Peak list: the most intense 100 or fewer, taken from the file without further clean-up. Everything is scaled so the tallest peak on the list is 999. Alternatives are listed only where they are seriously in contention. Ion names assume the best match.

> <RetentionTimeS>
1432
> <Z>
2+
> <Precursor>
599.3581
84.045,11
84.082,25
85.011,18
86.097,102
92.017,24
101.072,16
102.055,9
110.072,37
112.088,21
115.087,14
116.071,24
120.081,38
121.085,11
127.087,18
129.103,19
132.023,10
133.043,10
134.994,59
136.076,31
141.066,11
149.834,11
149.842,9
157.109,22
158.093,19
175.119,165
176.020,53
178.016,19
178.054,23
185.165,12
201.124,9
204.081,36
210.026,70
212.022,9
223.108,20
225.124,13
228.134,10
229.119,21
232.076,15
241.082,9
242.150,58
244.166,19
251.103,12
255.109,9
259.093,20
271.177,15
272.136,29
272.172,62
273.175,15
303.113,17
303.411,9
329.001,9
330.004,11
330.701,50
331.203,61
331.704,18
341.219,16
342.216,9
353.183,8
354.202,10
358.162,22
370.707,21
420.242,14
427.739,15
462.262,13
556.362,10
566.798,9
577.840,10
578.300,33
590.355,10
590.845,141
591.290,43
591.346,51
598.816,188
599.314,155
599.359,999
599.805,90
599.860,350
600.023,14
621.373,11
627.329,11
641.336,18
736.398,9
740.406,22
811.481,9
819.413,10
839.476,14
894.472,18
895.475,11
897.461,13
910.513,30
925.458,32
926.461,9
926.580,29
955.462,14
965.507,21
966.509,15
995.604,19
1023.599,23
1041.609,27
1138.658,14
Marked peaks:
599.359,precursor++
599.860,precursor++ isotope
175.119,y1+
590.845,precursor-NH3++
86.097,Imm-L/I
591.346,precursor-NH3++ isotope
910.513,b9+
272.136,b2+
926.580,y9+
1041.609,y10+
1023.599,b10+
740.406,b7+
157.109,y1-H2O+
370.707,b7++
112.088,Imm-R-NH3
995.604,a10+
158.093,y1-NH3+
641.336,b6+
271.177,y2-NH3+
839.476,b8+
420.242,b8++
590.355,precursor-H2O++
342.216,y3-NH3+
255.109,b2-NH3+
811.481,a8+
Potential peptides:
  RDAALNVVAIR, probability 0.99
Molecular formula: C51H92N18O15
Calculated monoisotopic mass: 1196.6990 Da
Precursor error: +2.2 ppm
Explained intensity: 53%
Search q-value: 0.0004
From protein: CRISPR-associated protein Csb1 (csb, A0A0S4KVR9)
Residues: 231-241
Protein's organism: Candidatus Nitrospira
Neutral mass: 1196.702 Da
Order taken from the database: A3-N6

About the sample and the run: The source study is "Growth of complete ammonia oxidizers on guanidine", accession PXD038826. The sample under study is from Candidatus Nitrospira inopinata. Protease: trypsin. The instrument in this experiment was Q Exactive HF; ions were fragmented by HCD.